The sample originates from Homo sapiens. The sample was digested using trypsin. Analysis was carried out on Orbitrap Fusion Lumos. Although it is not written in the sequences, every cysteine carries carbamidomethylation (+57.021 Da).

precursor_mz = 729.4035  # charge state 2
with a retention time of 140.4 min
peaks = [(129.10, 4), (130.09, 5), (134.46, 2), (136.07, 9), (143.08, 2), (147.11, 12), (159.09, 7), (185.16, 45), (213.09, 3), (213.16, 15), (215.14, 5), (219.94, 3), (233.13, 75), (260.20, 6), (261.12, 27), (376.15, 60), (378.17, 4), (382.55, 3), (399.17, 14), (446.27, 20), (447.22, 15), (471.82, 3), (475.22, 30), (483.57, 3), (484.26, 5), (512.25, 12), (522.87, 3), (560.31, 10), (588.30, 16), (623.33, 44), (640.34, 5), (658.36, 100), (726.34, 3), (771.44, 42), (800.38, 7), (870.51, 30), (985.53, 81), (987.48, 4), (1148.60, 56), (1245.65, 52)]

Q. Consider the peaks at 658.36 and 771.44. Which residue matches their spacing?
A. A difference of 113.08 is observed; it matches leucine or isoleucine (L/I), residue mass 113.08.

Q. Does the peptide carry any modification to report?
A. None to report.

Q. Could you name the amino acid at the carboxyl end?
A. Lysine, written K.

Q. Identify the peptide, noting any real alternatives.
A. VIPYDVLPDWLK (confidence 99%)

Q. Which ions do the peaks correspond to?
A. y1 +K = 147.11; y2 +L = 260.20; y3 +W = 446.27; y5 +PD = 658.36; y6 +L = 771.44; y7 +V = 870.51; y8 +D = 985.53; y9 +Y = 1148.60; y10 +P = 1245.65; y10++ = 623.33; b2 +VI = 213.16; b5 +PYD = 588.30; y1-H2O = 129.10; y1-NH3 = 130.09; y5-H2O = 640.34; a2 = 185.16; a5 = 560.31; internal PD = 213.09; internal PY-CO = 233.13; internal PY = 261.12; internal PYD = 376.15; internal YDV = 378.17; internal PDW = 399.17; internal PYDV = 475.22; internal LPDW = 512.25; imm. Y = 136.07; imm. W = 159.09